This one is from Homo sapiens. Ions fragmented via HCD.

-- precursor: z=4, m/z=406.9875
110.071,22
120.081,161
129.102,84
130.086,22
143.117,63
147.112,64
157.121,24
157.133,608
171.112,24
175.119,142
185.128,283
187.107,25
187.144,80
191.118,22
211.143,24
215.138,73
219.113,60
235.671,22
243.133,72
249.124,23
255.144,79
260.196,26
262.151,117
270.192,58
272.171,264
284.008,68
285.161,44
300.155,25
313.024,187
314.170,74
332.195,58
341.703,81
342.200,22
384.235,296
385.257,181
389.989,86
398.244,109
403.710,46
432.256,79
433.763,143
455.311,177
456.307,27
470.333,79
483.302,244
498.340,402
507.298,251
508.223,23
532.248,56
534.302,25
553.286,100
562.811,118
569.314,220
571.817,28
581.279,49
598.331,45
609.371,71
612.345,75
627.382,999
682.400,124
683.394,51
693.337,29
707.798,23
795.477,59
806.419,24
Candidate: RLNVEFALIHKER
Probability correct: 0.99
Chemical formula: C73H121N23O19 | Mass error: -0.0 ppm | Protein: Ribose-phosphate pyrophosphokinase 2 (PRPS2, P11908) | Species: Homo sapiens
Peak labels:
  175.119 y1
  432.256 y3
  569.314 y4
  285.161 y4^2
  682.400 y5
  341.703 y5^2
  795.477 y6
  398.244 y6^2
  433.763 y7^2
  507.298 y8^2
  571.817 y9^2
  270.192 b2
  384.235 b3
  483.302 b4
  612.345 b5
  562.811 y9-18^2
  455.311 a4
  332.195 internal FAL
  110.071 H immonium
  120.081 F immonium